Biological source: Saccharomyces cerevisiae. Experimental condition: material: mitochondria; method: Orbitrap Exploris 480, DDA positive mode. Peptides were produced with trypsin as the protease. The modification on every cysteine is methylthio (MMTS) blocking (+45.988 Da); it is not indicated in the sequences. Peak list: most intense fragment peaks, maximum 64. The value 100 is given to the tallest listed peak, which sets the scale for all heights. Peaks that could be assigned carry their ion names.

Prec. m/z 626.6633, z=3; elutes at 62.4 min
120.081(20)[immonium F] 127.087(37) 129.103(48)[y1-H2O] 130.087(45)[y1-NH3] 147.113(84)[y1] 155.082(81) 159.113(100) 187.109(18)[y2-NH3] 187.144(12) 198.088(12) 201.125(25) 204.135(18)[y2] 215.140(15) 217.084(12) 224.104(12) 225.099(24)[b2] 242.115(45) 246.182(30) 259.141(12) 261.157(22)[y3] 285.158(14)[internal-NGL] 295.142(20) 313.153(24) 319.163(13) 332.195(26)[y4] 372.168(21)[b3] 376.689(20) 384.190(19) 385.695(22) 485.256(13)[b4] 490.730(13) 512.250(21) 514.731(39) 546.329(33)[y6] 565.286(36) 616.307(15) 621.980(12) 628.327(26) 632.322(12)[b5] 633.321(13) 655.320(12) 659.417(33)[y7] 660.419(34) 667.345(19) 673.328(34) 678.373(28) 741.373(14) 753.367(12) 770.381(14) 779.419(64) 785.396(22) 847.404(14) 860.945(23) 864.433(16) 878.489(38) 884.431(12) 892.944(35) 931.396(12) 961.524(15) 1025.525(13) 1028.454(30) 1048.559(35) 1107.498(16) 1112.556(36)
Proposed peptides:
1. SHFLFTSDNGLITIAGGK: high
Modifications: none | Monoisotopic mass: 1876.9683 Da | Error: -0.1 ppm | Matched intensity: 26% | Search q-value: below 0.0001 | Species: Saccharomyces cerevisiae | Precursor neutral mass: 1876.968 Da